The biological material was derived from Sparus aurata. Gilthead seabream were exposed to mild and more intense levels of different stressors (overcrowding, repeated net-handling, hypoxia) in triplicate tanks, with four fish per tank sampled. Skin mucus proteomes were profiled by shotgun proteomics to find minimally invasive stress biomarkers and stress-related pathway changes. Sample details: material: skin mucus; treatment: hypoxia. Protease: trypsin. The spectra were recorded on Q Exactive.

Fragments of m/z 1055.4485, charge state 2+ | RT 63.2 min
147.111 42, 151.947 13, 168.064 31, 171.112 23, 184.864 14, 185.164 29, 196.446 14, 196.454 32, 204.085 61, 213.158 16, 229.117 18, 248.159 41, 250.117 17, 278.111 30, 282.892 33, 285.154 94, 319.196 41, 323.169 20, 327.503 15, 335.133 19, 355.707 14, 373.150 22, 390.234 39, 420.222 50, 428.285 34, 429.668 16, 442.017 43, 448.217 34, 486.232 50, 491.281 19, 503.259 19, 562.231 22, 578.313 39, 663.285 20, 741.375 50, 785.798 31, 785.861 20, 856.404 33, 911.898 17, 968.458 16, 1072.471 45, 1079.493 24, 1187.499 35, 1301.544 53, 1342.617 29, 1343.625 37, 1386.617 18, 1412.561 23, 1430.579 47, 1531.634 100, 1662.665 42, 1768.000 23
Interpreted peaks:
- y1, 147.111
- y2, 248.159
- y3, 319.196
- y4, 390.234
- y5, 491.281
- y6, 578.313
- y7, 741.375
- y8, 856.404
- y10, 1072.471
- y11, 1187.499
- y12, 1301.544
- y13, 1430.579
- y14, 1531.634
- y15, 1662.665
- b2, 171.112
- b3, 285.154
- b4, 448.217
- b5-NH3, 562.231
- a4, 420.222
- int NY-CO, 250.117
- int NY, 278.111
- int GNY, 335.133
Proposed sequence: LGNYMTENDSEDYSTAATK
Est. probability: 0.99
Theoretical neutral mass: 2108.8844 Da | Precursor mass error: -0.9 ppm | Intensity explained: 55% | Cleavages seen: 16 of 18 | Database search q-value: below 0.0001 | Species: Sparus aurata | Observed mass: 2108.882 Da